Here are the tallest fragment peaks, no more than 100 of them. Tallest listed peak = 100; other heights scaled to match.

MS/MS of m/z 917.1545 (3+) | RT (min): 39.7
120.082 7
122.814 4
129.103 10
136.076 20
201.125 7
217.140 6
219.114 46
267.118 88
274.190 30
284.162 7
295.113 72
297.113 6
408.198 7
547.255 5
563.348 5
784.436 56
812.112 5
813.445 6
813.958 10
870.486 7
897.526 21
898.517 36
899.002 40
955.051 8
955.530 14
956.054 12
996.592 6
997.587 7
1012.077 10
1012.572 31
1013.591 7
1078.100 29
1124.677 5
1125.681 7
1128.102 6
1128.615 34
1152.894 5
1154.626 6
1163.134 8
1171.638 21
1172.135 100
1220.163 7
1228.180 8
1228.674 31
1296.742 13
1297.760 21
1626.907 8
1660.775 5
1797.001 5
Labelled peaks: y2 (274.19); y7 (784.44); y8 (897.53); y9 (996.59); y10 (1124.68); y12 (1296.74); y15(2+) (813.45); y17(2+) (898.52); y18(2+) (955.05); y19(2+) (1012.08); y21(2+) (1128.10); y22(2+) (1171.64); y23(2+) (1228.18); b2 (295.11); b3 (408.20); y22-17(2+) (1163.13); b22-18(2+) (1172.14); a2 (267.12); internal IS (201.13); imm. Y (136.08); y9+i (997.59); y10+i (1125.68)
Matches:
1) YMISTMNLGLTEVGDKVLPLGQDVR - 99%
Modified residues: none
Elemental formula: C120H201N31O38S2
Error: +8.2 ppm
Bonds covered: 13 of 24
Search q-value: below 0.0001
Protein: phosphoenolpyruvate carboxykinase (ATP) (C3Y92_12355, A0A4P6HLF3)
Protein positions: 335-359
Order not shown by the fragments: Y1-M2, T5-M6, G9-L10, T11-V13, G14-D15, P19-D23, V24-R25

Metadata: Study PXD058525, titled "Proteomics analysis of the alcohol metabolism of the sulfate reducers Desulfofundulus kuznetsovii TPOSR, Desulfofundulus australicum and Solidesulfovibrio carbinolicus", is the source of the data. Recorded for this sample: material: cells; genotype: wild type; treatment: electron donor: ethanol; dose: 20 mM; medium: sulfate basal medium with cobalt and vitamin B12; time: mid-exponential phase. The proteins underwent trypsin digestion. The spectra come from Orbitrap Exploris 480, and fragmentation was by HCD.